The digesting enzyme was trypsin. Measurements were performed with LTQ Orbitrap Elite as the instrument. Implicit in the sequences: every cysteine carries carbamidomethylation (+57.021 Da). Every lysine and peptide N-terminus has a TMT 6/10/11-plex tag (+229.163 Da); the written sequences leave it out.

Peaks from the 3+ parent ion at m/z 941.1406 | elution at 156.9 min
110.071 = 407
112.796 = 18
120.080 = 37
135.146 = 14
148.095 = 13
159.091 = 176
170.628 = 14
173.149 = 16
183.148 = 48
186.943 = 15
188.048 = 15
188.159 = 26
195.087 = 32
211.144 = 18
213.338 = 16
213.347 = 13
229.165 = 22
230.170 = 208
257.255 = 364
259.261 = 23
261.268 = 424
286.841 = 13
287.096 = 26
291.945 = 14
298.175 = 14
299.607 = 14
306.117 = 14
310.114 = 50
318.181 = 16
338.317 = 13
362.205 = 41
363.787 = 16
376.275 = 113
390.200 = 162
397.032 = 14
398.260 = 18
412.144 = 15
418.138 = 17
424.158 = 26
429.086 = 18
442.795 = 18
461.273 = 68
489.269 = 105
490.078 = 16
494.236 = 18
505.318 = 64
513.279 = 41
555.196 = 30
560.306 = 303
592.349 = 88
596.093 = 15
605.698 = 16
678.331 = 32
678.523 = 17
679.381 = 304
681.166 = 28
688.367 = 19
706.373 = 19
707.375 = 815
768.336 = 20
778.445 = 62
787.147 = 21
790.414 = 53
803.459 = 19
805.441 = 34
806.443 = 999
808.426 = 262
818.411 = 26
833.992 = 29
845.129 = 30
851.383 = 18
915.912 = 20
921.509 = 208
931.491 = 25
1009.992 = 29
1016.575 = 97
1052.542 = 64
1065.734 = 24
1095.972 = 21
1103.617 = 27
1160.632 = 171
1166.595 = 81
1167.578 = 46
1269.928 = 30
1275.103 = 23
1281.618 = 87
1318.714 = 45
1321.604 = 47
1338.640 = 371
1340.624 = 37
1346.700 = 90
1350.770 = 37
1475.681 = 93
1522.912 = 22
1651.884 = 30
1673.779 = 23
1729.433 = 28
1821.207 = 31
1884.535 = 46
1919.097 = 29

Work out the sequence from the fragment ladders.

From precursor m/z 941.1406 and charge 3+, the neutral mass comes to 2820.400 Da.

Start at 19.018 (water plus a proton) and follow the y series from the C-terminus:
y1 376.275: +357.257 = K(+229.16)
y2 505.318: +129.043 = E
y3 592.349: +87.031 = S
y4 679.381: +87.032 = S
y5 808.426: +129.045 = E
y6 921.509: +113.083 = L/I
y7 1052.542: +131.033 = M
y8 1166.595: +114.053 = N
y9 1281.618: +115.023 = D
y10 1338.640: +57.022 = G
What remains between the final y ion and the whole peptide (MH+)? 1482.77 = residues not identified by this step

b ladder (N-terminus first), start = proton (1.007):
b1 390.200: +389.193 = C(+57.02) with the terminal +229.16
b2 489.269: +99.069 = V
b3 560.306: +71.037 = A
b4 707.375: +147.069 = F
b5 806.443: +99.068 = V
b7 1016.575: +210.132 = a mass that would fit L/I + P
b8 1103.617: +87.042 = S
b9 1160.632: +57.015 = G
b10 1346.700: +186.068 = W

From b 1346.700, y 1338.640 and the neutral mass: 137.07 = H

These singly charged ions give only part of the sequence: CVAFV<210.132>SGWHGDNMLESSEK. I and L are not distinguished.

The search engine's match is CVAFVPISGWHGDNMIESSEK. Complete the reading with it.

PI accounts for the 210.132 gap (calc. 210.137).
The peptide's calculated mass is 2820.398 Da.

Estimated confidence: confident
Peak labels:
| m/z | ion |
|---|---|
| 110.071 | immonium H |
| 120.080 | immonium F |
| 159.091 | immonium W |
| 183.148 | PI-CO internal |
| 195.087 | HG internal |
| 211.144 | PI internal |
| 230.170 | tag ion |
| 287.096 | GDN internal |
| 298.175 | PIS internal |
| 310.114 | HGD internal |
| 318.181 | VAF internal |
| 362.205 | a1 |
| 376.275 | y1 |
| 390.200 | b1 |
| 418.138 | GDNM internal |
| 424.158 | HGDN internal |
| 461.273 | a2 |
| 489.269 | b2 |
| 505.318 | y2 |
| 560.306 | b3 |
| 592.349 | y3 |
| 678.331 | PISGWH internal |
| 679.381 | y4 |
| 707.375 | b4 |
| 778.445 | a5 |
| 790.414 | y5-H2O |
| 806.443 | b5 |
| 808.426 | y5 |
| 851.383 | y13-NH3^2+ |
| 921.509 | y6 |
| 1016.575 | b7 |
| 1052.542 | y7 |
| 1103.617 | b8 |
| 1160.632 | b9 |
| 1166.595 | y8 |
| 1281.618 | y9 |
| 1318.714 | a10 |
| 1321.604 | y10-NH3 |
| 1338.640 | y10 |
| 1346.700 | b10 |